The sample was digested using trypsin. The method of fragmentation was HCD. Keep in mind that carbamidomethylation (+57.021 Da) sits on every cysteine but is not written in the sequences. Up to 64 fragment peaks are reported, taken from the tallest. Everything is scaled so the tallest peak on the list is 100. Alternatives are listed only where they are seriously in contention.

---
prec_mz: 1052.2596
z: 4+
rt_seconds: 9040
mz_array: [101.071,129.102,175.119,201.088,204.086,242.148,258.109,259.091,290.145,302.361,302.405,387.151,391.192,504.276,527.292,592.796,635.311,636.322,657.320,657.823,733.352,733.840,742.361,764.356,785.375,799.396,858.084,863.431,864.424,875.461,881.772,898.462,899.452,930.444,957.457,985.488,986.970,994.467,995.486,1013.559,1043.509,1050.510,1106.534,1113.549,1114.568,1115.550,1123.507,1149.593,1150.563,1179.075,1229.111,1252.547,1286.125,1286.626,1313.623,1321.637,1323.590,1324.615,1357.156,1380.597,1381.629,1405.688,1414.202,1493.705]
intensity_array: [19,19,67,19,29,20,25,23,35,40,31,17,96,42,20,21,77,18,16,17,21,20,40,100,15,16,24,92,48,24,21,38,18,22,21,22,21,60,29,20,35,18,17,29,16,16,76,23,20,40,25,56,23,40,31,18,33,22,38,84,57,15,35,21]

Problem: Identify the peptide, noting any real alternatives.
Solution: ERLQEELSQAESTIDELKEQVDAALGAEEMVEMLTDR (confidence 0.99)

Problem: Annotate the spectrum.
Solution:
- immonium Q, 101.071
- y1, 175.119
- int(AE), 201.088
- int(LQ), 242.148
- int(QE), 258.109
- int(EE), 259.091
- y2, 290.145
- int(QEE), 387.151
- y3, 391.192
- y4, 504.276
- b4, 527.292
- b10++, 592.796
- y5, 635.311
- y5 13C, 636.322
- b11++, 657.320
- b11++ 13C, 657.823
- b13-H2O++, 742.361
- y6, 764.356
- b6, 785.375
- b14-NH3++, 799.396
- y7, 863.431
- y7 13C, 864.424
- b7, 898.462
- b7 13C, 899.452
- b8, 985.488
- y8, 994.467
- y8 13C, 995.486
- b18++, 1050.510
- b19-NH3++, 1106.534
- b9, 1113.549
- b9 13C, 1114.568
- y9, 1123.507
- b20++, 1179.075
- y10, 1252.547
- b22++, 1286.125
- b22++ 13C, 1286.626
- b11, 1313.623
- b23++, 1321.637
- y11, 1323.590
- y11 13C, 1324.615
- b24++, 1357.156
- y12, 1380.597
- y13, 1493.705

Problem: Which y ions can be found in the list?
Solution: y1, y2, y3, y4, y5, y6, y7, y8, y9, y10, y11, y12 and y13.